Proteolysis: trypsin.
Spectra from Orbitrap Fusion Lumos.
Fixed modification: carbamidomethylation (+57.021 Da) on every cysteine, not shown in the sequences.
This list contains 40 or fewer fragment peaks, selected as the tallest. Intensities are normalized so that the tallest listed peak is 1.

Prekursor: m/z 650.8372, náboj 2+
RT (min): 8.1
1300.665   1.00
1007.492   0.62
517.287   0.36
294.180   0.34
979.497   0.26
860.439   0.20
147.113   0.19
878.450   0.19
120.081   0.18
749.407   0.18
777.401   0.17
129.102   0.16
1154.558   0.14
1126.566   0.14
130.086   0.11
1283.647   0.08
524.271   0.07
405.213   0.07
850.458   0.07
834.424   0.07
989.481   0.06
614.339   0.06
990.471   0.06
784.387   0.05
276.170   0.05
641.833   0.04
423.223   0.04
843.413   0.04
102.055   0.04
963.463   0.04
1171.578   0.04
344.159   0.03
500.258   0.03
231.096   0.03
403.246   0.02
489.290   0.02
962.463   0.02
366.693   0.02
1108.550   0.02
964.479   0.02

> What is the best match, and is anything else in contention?
RVFNPYTEFK
Probability correct: 99%
Lower-ranked matches: none close

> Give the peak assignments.
147.113 is y1 | 294.180 is y2 | 423.223 is y3 | 524.271 is y4 | 784.387 is y6 | 403.246 is b3 | 517.287 is b4 | 614.339 is b5 | 777.401 is b6 | 878.450 is b7 | 1007.492 is b8 | 1154.558 is b9 | 129.102 is y1-H2O | 130.086 is y1-NH3 | 276.170 is y2-H2O | 405.213 is y3-H2O | 500.258 is b4-NH3 | 860.439 is b7-H2O | 989.481 is b8-H2O | 990.471 is b8-NH3 | 489.290 is a4 | 749.407 is a6 | 850.458 is a7 | 979.497 is a8 | 1126.566 is a9 | 641.833 is precursor-H2O(2+) | 1300.665 is precursor | 231.096 is internal TE | 102.055 is immonium E | 120.081 is immonium F

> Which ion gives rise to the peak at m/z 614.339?
The signal at m/z 614.339 is annotated b5: the first 5 residues (RVFNP), charge 1+.

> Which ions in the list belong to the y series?
y1, y2, y3, y4 and y6.

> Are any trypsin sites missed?
1, located after R1.